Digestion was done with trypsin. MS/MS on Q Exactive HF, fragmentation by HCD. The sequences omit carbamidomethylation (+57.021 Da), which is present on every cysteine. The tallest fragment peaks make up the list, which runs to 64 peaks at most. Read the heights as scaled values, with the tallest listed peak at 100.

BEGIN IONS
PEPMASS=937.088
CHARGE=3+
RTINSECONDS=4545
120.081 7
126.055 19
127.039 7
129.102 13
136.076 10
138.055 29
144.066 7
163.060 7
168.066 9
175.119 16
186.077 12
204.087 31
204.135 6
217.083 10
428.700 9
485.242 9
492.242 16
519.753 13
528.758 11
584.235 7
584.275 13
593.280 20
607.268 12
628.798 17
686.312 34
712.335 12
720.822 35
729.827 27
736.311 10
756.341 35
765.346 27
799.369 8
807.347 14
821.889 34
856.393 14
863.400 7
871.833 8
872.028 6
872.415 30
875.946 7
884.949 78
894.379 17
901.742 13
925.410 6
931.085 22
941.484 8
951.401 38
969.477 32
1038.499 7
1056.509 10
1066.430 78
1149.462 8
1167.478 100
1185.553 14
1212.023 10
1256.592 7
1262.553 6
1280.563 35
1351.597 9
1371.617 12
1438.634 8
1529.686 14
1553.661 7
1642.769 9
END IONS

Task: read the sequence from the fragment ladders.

The precursor is at m/z 937.088, its charge is 3+, and its neutral mass is 2808.242 Da.

The y series goes from the C-terminus, and its starting value is water plus a proton (19.018):
y1 175.119: +156.101 = R
y 492.242: +317.123 = a gap consistent with M + W
y 607.268: +115.026 = D
y 736.311: +129.043 = E
y 807.347: +71.036 = A
y 894.379: +87.032 = S
y 951.401: +57.022 = G
y 1066.430: +115.029 = tentatively D
y 1167.478: +101.048 = T
y 1280.563: +113.085 = L/I
y 1351.597: +71.034 = A
y 1438.634: +87.037 = S
y 1553.661: +115.027 = D
Last y ion to MH+: 1255.59 = a gap, not read here

Reading from the N-terminal end, the b series starts at a proton (1.007):
b 712.335: +711.328 = a gap, not read here
b 799.369: +87.034 = S
b 856.393: +57.024 = G
b 969.477: +113.084 = L/I
b 1056.509: +87.032 = S
b 1185.553: +129.044 = E
b 1256.592: +71.039 = A
b 1371.617: +115.025 = D
b 1529.686: +158.069 = a gap consistent with A + S, or G + T
b 1642.769: +113.083 = L/I

Together the steps give {711.328}SGLSEADSALT{115.029}GSAED{317.123}R, with each open stretch written as its mass. Leu and Ile weigh the same, so both are written L.

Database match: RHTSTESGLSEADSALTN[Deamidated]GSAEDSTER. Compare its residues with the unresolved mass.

The gap of 711.328 is RHTSTE, calculated 711.330.
The gap of 115.029 is N[Deamidated], calculated 115.027.
The gap of 317.123 is STE, calculated 317.122.
Total: 2808.228 Da calculated, 2808.242 Da from the precursor.

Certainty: very high, 99%
Assigned peaks:
y1	175.119
y4	492.242
y5	607.268
y6	736.311
y7	807.347
y8	894.379
y9	951.401
y10	1066.430
y11	1167.478
y12	1280.563
y13	1351.597
y14	1438.634
y15	1553.661
b6	712.335
b7	799.369
b8	856.393
b8 2+	428.700
b9	969.477
b9 2+	485.242
b10	1056.509
b10 2+	528.758
b11	1185.553
b11 2+	593.280
b12	1256.592
b12 2+	628.798
b13	1371.617
b13 2+	686.312
b14 2+	729.827
b15	1529.686
b15 2+	765.346
b16	1642.769
b16 2+	821.889
b17 2+	872.415
y11-H2O	1149.462
y12-H2O	1262.553
b10-H2O	1038.499
b10-H2O 2+	519.753
b11-H2O 2+	584.275
b14-H2O 2+	720.822
b15-H2O 2+	756.341
b17-H2O 2+	863.400
a9	941.484
precursor-H2O 3+	931.085
int. ES	217.083